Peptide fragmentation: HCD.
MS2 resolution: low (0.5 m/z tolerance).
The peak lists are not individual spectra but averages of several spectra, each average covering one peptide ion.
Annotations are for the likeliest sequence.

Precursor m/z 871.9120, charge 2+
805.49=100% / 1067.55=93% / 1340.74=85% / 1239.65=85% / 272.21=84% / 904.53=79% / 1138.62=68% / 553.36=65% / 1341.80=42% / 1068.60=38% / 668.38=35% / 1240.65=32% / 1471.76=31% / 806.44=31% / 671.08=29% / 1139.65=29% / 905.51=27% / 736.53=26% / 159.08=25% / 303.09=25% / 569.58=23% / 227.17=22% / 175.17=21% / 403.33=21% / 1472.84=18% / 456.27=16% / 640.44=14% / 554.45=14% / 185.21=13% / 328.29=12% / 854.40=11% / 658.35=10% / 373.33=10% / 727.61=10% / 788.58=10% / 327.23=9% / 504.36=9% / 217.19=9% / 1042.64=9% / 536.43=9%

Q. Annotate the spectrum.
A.
175.17  y1 +R
553.36  y4 +NTY
668.38  y5 +D
805.49  y6 +H
904.53  y7 +V
1067.55  y8 +Y
1138.62  y9 +A
1239.65  y10 +T
1340.74  y11 +T
671.08  y11^2
1471.76  y12 +M
736.53  y12^2
159.08  b2 +SA
272.21  b3 +L
403.33  b4 +M
504.36  b5 +T
727.61  y12-H2O^2
658.35  b7-H2O
554.45  y4+i
806.44  y6+i
905.51  y7+i
1068.60  y8+i
1139.65  y9+i
1240.65  y10+i
1341.80  y11+i
1472.84  y12+i

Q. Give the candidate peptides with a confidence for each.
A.
#1 SALMTTAYVHDNTYR [99%]

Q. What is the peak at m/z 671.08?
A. Peak at m/z 671.08, assigned y11^2: the last 11 residues (TTAYVHDNTYR), charge 2+.

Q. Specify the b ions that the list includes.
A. b2, b3, b4 and b5.